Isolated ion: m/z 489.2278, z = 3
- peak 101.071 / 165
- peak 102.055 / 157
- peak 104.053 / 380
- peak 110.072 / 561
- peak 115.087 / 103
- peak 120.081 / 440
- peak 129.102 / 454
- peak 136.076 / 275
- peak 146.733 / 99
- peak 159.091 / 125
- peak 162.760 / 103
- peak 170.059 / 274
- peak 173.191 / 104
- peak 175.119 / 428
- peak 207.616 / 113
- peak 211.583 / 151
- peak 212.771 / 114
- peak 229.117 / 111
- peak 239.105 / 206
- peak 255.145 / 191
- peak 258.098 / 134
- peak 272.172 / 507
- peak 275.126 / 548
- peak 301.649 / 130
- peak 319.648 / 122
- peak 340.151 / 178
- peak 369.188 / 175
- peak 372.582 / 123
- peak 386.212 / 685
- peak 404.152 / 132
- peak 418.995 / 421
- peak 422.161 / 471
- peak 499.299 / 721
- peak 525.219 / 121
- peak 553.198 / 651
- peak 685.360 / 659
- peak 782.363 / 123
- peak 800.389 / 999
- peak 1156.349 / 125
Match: HHM(ox)MIDGEINPR
Match probability: 0.99
PTMs: oxidation on M3 | Precursor error: +0.9 ppm | Matched intensity: 65% | From protein: Rhodanese domain-containing protein (LtaPh_3035700, A0A640KTV9) | Residues: 16-27 | Species: Leishmania tarentolae | Order not shown by the fragments: G7-E8
Assignments:
  102.06 immonium E
  104.05 immonium M
  110.07 immonium H
  175.12 y1+
  211.58 b3++
  229.12 int(ID)
  255.15 y2-NH3+
  272.17 y2+
  275.13 b2+
  369.19 y3-NH3+
  386.21 y3+
  404.15 b3-H2O+
  422.16 b3+
  499.30 y4+
  553.20 b4+
  685.36 y6+
  800.39 y7+

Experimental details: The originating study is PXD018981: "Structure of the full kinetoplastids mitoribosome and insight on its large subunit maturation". Species listed for the study: Leishmania tarentolae and Trypanosoma cruzi cruzi. The proteins had been digested by trypsin. Source instrument: Q Exactive.